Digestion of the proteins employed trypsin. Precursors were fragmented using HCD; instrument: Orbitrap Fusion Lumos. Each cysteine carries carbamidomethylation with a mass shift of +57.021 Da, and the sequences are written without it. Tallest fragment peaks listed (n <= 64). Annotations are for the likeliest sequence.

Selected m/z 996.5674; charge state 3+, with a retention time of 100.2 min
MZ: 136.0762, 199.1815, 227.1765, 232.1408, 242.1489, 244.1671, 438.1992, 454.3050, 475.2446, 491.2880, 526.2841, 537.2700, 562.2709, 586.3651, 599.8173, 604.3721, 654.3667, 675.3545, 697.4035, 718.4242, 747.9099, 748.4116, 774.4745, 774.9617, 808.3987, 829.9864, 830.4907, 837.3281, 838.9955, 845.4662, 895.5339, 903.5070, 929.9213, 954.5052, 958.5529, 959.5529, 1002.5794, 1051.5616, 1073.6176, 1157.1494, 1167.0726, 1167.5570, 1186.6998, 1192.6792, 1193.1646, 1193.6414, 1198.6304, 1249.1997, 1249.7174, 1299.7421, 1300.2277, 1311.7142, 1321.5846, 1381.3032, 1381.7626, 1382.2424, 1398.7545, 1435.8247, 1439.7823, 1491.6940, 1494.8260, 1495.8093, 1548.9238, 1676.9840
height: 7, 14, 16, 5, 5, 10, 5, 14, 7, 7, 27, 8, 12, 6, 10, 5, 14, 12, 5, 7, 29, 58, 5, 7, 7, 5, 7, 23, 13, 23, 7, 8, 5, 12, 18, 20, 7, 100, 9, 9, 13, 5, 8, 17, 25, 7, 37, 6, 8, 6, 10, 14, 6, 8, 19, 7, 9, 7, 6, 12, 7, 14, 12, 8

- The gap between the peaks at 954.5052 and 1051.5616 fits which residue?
  The difference is 97.0564, which corresponds to proline (P), residue mass 97.0528.

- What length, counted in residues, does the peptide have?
  It has 27 residues.

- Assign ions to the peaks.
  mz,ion
244.1671,y2 +PK
454.3050,y4 +PL
697.4035,y6 +GW
954.5052,y9 +GAE
1051.5616,y10 +P
526.2841,y10++
1198.6304,y11 +F
599.8173,y11++
1311.7142,y12 +I
1439.7823,y13 +Q
1157.1494,y21++
1192.6792,y22++ +A
1249.1997,y23++ +L
1299.7421,y24++ +T
227.1765,b2 +LL
491.2880,b4 +YT
604.3721,b5 +L
774.4745,b7 +AV
1435.8247,b13
718.4242,b13++
1548.9238,b14 +L
774.9617,b14++
1676.9840,b15 +Q
838.9955,b15++
895.5339,b16++ +I
586.3651,b5-H2O
829.9864,b15-H2O++
830.4907,b15-NH3++
199.1815,a2
242.1489,LQ internal
136.0762,immonium Y

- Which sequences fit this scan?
  1. LLYTLAVNTHPVLLQIFPGAEGWPLPK, near certain
Likely also present: VAPICLPGTSSEYDPPENVLGLISGWGR, charge 3, m/z 995.50; its peaks: y2 232.1408, y4 475.2446, b6 654.3667, y8 845.4662, y9 958.5529